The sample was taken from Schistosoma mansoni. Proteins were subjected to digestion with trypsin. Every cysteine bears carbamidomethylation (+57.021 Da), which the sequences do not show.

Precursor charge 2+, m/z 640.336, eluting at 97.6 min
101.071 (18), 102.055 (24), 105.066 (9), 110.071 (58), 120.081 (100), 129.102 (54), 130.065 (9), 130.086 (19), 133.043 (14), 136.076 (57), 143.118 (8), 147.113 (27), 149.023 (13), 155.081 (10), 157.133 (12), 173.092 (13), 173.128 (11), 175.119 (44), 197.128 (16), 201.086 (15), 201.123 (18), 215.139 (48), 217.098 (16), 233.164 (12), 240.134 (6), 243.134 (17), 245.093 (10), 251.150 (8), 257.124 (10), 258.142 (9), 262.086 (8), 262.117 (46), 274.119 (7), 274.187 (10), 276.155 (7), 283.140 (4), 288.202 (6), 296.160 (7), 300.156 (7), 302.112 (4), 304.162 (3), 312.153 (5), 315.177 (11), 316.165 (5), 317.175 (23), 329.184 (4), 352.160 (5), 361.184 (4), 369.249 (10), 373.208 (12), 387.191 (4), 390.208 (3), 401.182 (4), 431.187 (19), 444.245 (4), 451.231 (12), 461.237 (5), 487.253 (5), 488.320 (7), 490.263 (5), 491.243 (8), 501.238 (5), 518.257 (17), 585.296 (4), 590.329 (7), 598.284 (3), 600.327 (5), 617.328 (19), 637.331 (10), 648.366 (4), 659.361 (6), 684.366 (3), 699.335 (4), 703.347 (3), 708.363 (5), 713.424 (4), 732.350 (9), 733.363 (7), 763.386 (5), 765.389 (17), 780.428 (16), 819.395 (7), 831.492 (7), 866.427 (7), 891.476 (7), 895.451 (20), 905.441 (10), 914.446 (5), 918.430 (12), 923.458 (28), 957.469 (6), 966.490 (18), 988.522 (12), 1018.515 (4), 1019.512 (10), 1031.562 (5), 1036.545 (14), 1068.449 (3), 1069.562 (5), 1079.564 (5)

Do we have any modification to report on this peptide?
No reportable modification.

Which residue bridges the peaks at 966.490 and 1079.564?
Observed difference: 113.074. Matching residue: leucine or isoleucine (L/I). Residue mass: 113.084.

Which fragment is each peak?
y1+ +R: 175.119
y2+ +I: 288.202
y4+ +TV: 488.320
y6+ +YE: 780.428
y7+ +D: 895.451
y8+ +A: 966.490
y9+ +L: 1079.564
b2+ +EA: 201.086
y5-NH3+: 600.327
b3-H2O+: 296.160
a1+: 102.055
a2+: 173.092
immonium Y: 136.076

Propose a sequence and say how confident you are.
EALADYETVIR
Chance of being right: 0.90
Alternatives: EILGTGAFSEVR as its M+1 isotope (0.10)
Likely co-fragmented peptide: FNVWDVGGQEK/2 at m/z 639.81, with y1+ 147.113, b2+ 262.117, y2+ 276.155, b3+ 361.184, y4+ 461.237, y5+ 518.257, y6+ 617.328, y7+ 732.350, y8+ 918.430